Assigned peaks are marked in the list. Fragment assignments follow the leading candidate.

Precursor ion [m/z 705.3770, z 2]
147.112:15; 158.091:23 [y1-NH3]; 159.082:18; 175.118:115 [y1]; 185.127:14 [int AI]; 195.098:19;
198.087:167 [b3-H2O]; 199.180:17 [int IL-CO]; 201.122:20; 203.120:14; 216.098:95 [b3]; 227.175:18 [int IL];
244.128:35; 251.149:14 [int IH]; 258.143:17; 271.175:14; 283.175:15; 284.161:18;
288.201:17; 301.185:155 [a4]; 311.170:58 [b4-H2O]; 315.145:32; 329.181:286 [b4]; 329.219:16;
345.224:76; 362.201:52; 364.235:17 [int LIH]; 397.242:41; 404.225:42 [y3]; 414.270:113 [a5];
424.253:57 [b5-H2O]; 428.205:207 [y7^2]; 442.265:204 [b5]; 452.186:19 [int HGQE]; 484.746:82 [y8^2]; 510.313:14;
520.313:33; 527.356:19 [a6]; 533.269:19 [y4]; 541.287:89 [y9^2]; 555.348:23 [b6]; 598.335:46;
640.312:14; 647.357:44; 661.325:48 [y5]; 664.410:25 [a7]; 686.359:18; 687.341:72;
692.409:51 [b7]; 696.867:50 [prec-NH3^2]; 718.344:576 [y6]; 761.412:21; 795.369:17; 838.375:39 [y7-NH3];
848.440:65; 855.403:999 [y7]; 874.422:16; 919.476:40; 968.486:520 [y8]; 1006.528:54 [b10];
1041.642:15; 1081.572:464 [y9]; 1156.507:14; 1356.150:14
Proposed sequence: GSAILIHGQEQTR
Probability: 99%
Modified residues: none
Calculated mass: 1408.7423 Da
Precursor mass error: -2.0 ppm
Explained intensity: 84%
Bond coverage: 9 of 12

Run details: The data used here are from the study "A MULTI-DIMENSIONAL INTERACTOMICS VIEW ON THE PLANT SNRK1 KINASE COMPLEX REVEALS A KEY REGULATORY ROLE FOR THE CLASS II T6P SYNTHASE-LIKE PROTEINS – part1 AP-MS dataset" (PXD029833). Sample: Arabidopsis thaliana. The digest was prepared with trypsin.